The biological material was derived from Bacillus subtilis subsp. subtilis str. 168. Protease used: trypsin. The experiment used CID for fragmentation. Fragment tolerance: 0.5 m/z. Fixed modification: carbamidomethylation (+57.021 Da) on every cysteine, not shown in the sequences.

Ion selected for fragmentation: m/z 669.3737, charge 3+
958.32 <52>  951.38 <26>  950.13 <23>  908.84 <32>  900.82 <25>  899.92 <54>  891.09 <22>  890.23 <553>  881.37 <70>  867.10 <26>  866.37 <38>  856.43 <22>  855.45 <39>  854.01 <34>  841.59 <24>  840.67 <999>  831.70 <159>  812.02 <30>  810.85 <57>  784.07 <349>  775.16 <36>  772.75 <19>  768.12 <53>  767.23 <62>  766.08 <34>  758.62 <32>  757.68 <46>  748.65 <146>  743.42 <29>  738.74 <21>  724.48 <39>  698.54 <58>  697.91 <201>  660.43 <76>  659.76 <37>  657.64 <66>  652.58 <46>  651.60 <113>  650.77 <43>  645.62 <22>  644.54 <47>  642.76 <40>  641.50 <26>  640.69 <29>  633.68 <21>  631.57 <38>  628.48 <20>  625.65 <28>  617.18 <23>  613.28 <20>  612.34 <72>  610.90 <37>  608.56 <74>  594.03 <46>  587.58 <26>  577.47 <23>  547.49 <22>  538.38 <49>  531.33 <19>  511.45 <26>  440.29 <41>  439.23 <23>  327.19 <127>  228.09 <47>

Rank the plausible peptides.
NLVIATGPFHTPNIPSISK
Confidence: very strong, 99%

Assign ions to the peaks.
b2 at 228.09; b3 at 327.19; b4 at 440.29; b5 at 511.45; y5 at 531.33; b6 at 612.34; b6+i at 613.28; b7-H2O at 651.60; b7-H2O+i at 652.58; y13(2+) at 697.91; y14(2+) at 748.65; y15(2+) at 784.07; y16-H2O(2+) at 831.70; y16(2+) at 840.67; y8 at 855.45; y8+i at 856.43; y17(2+) at 890.23

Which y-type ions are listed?
y5, y8, y13, y14, y15, y16 and y17.